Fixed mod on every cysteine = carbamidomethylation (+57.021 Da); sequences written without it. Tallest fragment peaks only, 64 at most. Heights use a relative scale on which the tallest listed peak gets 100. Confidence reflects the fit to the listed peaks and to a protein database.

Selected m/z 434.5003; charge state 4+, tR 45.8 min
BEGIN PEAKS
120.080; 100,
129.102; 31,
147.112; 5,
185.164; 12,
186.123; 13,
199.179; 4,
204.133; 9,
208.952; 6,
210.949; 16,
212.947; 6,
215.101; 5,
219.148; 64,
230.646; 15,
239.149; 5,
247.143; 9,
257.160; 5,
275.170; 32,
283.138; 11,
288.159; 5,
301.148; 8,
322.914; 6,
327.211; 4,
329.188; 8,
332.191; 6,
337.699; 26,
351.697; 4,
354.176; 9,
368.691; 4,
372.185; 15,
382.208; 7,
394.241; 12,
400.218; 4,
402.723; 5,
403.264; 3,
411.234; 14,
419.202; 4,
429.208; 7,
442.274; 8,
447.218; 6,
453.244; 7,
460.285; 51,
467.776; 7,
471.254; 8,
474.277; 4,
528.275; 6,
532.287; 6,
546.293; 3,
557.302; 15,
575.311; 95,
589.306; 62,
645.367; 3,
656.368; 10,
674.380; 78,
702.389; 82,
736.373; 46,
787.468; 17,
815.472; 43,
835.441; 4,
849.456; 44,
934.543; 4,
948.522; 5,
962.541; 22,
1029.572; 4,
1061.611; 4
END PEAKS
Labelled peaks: 147.11 -> y1 +K; 204.13 -> y2 +G; 275.17 -> y3 +A; 403.26 -> y4 +K; 460.29 -> y5 +G; 230.65 -> y5²⁺; 575.31 -> y6 +D; 288.16 -> y6²⁺; 674.38 -> y7 +V; 787.47 -> y8 +L; 247.14 -> b2 +VF; 835.44 -> b7; 948.52 -> b8 +I; 1061.61 -> b9 +L; 129.10 -> y1-H2O; 186.12 -> y2-H2O; 257.16 -> y3-H2O; 557.30 -> y6-H2O; 656.37 -> y7-H2O; 219.15 -> a2; 215.10 -> int. VD; 301.15 -> int. DGK; 327.21 -> int. GIR; 372.19 -> int. DGKA; 400.22 -> int. VDGK; 419.20 -> int. RFD; 474.28 -> int. FGIR; 532.29 -> int. IRFD; 120.08 -> immonium F
Assignment: VFGIRFDILVDGKAGK (very high)
Calculated mass: 1733.9828 Da
Share of listed intensity explained: 54%
Bond coverage: 10 of 15
Measured neutral mass: 1733.972 Da

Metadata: The origin of the sample is Homo sapiens. Digestion of the proteins employed trypsin. The experiment used HCD for fragmentation.